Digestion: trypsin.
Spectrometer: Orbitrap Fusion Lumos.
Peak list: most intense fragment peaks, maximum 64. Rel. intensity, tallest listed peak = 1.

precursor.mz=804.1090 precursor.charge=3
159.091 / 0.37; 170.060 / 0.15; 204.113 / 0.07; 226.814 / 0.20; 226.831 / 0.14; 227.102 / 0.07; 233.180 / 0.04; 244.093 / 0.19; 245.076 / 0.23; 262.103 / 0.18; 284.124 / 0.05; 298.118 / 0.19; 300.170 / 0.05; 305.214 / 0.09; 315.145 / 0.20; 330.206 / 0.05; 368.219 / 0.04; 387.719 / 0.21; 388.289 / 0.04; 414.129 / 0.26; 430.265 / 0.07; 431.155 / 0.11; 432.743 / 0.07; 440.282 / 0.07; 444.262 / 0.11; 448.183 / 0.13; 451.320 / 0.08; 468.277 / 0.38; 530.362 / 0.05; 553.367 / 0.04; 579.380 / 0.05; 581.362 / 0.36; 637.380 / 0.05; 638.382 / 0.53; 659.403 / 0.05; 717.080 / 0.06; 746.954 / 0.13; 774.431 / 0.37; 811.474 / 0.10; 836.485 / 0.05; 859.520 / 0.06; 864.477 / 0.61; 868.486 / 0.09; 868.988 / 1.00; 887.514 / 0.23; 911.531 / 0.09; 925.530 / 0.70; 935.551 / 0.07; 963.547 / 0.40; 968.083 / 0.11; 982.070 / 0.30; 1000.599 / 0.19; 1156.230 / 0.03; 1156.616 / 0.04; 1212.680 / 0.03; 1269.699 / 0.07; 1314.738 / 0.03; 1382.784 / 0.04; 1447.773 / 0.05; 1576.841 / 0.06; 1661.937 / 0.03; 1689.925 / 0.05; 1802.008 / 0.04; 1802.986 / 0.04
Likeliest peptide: (+304.21)-YIGPEVPK(+304.21)EDLIWQD
Certainty: confident, 98%
Chemical formula: C100[13C]14H174N20[15N]4O32 | Calculated monoisotopic mass: 2409.3077 Da | Mass error: -1.1 ppm | Explained intensity: 73% | Measured neutral mass: 2409.305 Da
Assigned peaks: 159.091: imm. W, 227.102: internal PE, 244.093: y2-H2O, 245.076: y2-NH3, 262.103: y2, 284.124: internal GPE, 300.170: internal IW, 305.214: cleaved tag, 315.145: internal WQ, 431.155: y3-NH3, 440.282: a1, 448.183: y3, 468.277: b1, 530.362: internal PK(+304.21), 553.367: a2, 581.362: b2, 638.382: b3, 659.403: internal PK(+304.21)E, 746.954: b8(2+), 774.431: internal PK(+304.21)ED, 811.474: b9(2+), 836.485: a5, 864.477: b5, 868.988: b10(2+), 887.514: internal PK(+304.21)EDL, 925.530: b11(2+), 935.551: a6, 963.547: b6, 982.070: b12(2+), 1000.599: internal PK(+304.21)EDLI, 1447.773: y9